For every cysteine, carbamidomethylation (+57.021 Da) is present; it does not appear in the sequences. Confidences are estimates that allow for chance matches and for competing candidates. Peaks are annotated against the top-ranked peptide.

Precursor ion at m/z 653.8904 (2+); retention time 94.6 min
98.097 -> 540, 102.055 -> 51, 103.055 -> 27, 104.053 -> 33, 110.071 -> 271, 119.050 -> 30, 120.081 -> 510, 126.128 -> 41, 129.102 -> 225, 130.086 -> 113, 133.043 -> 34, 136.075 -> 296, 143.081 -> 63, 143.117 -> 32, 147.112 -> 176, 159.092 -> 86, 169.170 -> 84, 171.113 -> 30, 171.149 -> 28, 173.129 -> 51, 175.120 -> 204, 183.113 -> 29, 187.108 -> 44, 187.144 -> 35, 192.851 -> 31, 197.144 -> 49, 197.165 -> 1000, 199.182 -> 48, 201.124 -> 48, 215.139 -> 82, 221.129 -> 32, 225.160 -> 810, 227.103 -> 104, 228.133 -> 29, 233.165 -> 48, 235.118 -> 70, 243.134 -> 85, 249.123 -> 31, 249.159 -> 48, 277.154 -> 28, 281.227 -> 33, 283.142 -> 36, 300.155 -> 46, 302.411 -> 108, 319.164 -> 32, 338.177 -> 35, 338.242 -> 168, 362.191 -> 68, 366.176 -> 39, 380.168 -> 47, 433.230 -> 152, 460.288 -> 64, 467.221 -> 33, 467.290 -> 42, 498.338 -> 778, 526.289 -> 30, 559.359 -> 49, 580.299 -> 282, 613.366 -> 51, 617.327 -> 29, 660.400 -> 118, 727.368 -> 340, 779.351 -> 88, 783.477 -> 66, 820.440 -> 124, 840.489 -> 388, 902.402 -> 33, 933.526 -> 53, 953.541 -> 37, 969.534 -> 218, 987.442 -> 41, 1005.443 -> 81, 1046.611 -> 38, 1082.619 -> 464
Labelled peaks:
175.12,y1+
498.34,y4+
613.37,y5+
783.48,y7+
840.49,y8+
969.53,y9+
1082.62,y10+
225.16,b2+
338.24,b3+
467.29,b4+
98.10,a1+
197.17,a2+
143.12,internal GI-CO
171.11,internal GI
215.14,internal LE-CO
228.13,internal GGI
243.13,internal LE
300.16,internal LEG
102.06,imm. E
Proposed sequence: [Delta:H(2)C(2)]-VVLEGGIDPILR
Estimated confidence: 0.85
Mass error: +0.5 ppm | Intensity explained: 52% | Organism: Homo sapiens | Order taken from the database: V1-V2, G6-I7, P9-L11

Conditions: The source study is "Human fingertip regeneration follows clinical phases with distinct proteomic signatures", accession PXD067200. The sample was obtained from Homo sapiens. The sample: material: wound fluid; clinical group: fingertip amputation wound; treatment: silicone finger cap. Proteins were cut into peptides with trypsin. Data acquired on Q Exactive HF.